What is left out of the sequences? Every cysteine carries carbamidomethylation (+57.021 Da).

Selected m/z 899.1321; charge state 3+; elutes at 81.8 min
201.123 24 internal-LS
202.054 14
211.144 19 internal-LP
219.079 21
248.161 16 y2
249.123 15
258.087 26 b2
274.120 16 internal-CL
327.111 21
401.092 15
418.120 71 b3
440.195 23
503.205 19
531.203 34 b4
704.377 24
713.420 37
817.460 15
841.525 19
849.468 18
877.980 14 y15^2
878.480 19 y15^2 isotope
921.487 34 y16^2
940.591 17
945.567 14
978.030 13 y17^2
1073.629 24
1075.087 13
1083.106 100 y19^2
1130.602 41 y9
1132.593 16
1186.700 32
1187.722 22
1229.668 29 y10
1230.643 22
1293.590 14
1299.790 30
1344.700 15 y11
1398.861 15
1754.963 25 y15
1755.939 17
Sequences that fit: {"CPCLPLLSPSLLDVPCRLNEITK": "90%"}
PTMs: only the fixed ones
Molecular formula: C117H199N31O35S3
Calculated monoisotopic mass: 2694.3907 Da
Explained intensity: 51%
Bond coverage: 10 of 22
From protein: Glycogen debranching enzyme (Agl, F8VPN4)
Protein positions: 1053-1075
Order taken from the database: C1-P2, P5-L6, P9-L12, P15-I21, T22-K23

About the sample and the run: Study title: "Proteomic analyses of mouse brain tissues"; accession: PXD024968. The sample originates from Mus musculus. Digestion: trypsin. The mass spectrometer used was Q Exactive HF, with HCD as the fragmentation method.